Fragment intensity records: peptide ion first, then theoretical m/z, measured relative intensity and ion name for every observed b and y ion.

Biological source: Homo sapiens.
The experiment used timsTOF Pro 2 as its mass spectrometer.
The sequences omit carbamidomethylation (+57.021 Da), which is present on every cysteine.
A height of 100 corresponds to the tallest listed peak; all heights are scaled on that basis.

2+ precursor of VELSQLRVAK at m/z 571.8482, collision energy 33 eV
1043.621   27 "y9"
996.584   13 "b9"
925.547   20 "b8"
914.578   100 "y8"
826.478   3 "b7"
801.494   85 "y7"
714.462   62 "y6"
670.377   9 "b6"
586.404   49 "y5"
557.293   14 "b5"
473.319   32 "y4"
429.234   7 "b4"
342.202   22 "b3"
317.218   13 "y3"
229.118   45 "b2"
218.150   16 "y2"

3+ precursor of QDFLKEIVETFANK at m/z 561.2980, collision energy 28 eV
1102.578   65 "b9"
1050.547   59 "y9"
973.535   52 "b8"
921.504   6 "y8"
874.467   37 "b7"
808.420   53 "y7"
777.414   49 "y13^2+"
761.383   42 "b6"
719.901   48 "y12^2+"
711.369   23 "b12^2+"
709.352   100 "y6"
646.366   68 "y11^2+"
589.824   39 "y10^2+"
580.309   94 "y5"
487.271   87 "b8^2+"
479.261   74 "y4"
437.737   74 "b7^2+"
391.161   63 "b3"
332.193   61 "y3"
261.156   59 "y2"

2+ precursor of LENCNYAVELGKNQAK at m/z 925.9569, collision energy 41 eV
1334.706   32 "y12"
1220.663   49 "y11"
1057.600   17 "y10"
986.563   48 "y9"
964.419   92 "b8"
887.495   59 "y8"
865.351   73 "b7"
758.452   100 "y7"
645.368   51 "y6"
588.346   75 "y5"
346.208   68 "y3"

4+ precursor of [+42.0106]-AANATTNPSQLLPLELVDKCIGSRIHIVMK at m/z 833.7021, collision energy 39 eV
1556.840   13 "y13"
1323.745   32 "y23^2+"
1275.219   15 "y22^2+"
1231.703   41 "y21^2+"
1167.674   23 "y20^2+"
1111.132   33 "y19^2+"
1054.590   90 "y18^2+"
1040.603   23 "y9"
1006.063   12 "y17^2+"
949.521   29 "y16^2+"
828.458   61 "y14^2+"
686.310   39 "b7"
657.363   30 "y11^2+"
627.365   26 "y5"
572.267   44 "b6"
471.220   36 "b5"
370.172   100 "b4"
299.135   82 "b3"
278.153   29 "y2"